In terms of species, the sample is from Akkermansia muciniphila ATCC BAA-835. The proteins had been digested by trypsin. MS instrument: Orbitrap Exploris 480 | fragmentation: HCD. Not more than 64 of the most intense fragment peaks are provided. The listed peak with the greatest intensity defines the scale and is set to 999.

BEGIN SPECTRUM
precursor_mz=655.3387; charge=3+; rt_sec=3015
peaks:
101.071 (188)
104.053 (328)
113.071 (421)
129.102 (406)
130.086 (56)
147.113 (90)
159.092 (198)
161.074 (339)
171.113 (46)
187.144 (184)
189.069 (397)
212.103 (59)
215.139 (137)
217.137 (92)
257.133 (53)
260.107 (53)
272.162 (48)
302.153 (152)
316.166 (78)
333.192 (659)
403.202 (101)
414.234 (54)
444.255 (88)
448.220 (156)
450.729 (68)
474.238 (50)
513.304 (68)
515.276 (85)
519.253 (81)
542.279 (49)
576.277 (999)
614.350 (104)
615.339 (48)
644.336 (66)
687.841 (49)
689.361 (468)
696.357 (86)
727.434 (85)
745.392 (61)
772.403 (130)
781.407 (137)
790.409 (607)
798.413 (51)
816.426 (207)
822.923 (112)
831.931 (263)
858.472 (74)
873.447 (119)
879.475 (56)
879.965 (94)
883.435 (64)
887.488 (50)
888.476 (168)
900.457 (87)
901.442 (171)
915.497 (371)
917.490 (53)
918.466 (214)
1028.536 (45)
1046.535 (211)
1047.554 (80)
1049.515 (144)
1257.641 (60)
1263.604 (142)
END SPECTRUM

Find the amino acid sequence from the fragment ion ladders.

Since the precursor at m/z 655.3387 has charge 3+, its neutral mass is 1962.994 Da.

y ions: C-terminus first, starting mass water plus a proton (19.018):
y1 147.113: +128.095 = K
y2 333.192: +186.079 = W
y3 448.220: +115.028 = D
y4 519.253: +71.033 = A
y5 576.277: +57.024 = G
y6 689.361: +113.084 = L/I
y7 790.409: +101.048 = T
y8 918.466: +128.057 = Q
y9 1049.515: +131.049 = M
y11 1263.604: +214.089 = possibly D + V (order not shown)
Last y ion to whole peptide (MH+): 700.40 = a gap (residues unknown)

b-ion ladder, read starting at the N-terminus, from a single proton (1.007):
b2 189.069: +188.062 = possibly G + M, or S + T (order not shown)
b3 302.153: +113.084 = L/I
b4 403.202: +101.049 = T
b(n) 816.426: +413.224 = a gap (residues unknown)
b(n) 915.497: +99.071 = V
b(n) 1046.535: +131.038 = M

Across the two ladders, b 403.202 to the complement of y 1263.604: 298.20 = a gap (residues unknown)
Across the two ladders, b 816.426 to the complement of y 1263.604: 115.02 = D

These singly charged ions give only part of the sequence: [188.062]LT[298.20]DVMQTLGADWK. L stands for leucine or isoleucine, which have the same mass.

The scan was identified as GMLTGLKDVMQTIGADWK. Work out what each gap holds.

The gap of 188.062 is GM, calculated 188.062.
The gap of 298.20 is GLK, calculated 298.200.
The whole peptide comes to 1962.991 Da, against 1962.994 measured.

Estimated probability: 0.99
Matched peaks:
- imm(Q), 101.071
- imm(M), 104.053
- y1-H2O, 129.102
- y1-NH3, 130.086
- y1, 147.113
- imm(W), 159.092
- a2, 161.074
- internal GL, 171.113
- internal LT-CO, 187.144
- b2, 189.069
- internal LT, 215.139
- internal MQ, 260.107
- internal LTG, 272.162
- b3, 302.153
- y2-NH3, 316.166
- y2, 333.192
- b4, 403.202
- internal GLKD, 414.234
- y3, 448.220
- y8-H2O^2, 450.729
- internal KDVM, 474.238
- y4, 519.253
- y5, 576.277
- y12-NH3^2, 687.841
- y6, 689.361
- y12^2, 696.357
- y7-H2O, 772.403
- y14^2, 781.407
- y7, 790.409
- b8-H2O, 798.413
- b8, 816.426
- y15-H2O^2, 822.923
- y15^2, 831.931
- y16-H2O^2, 879.475
- y16-NH3^2, 879.965
- y16^2, 888.476
- y8-H2O, 900.457
- y8-NH3, 901.442
- b9, 915.497
- y8, 918.466
- b10-H2O, 1028.536
- b10, 1046.535
- y9, 1049.515
- b12-H2O, 1257.641
- y11, 1263.604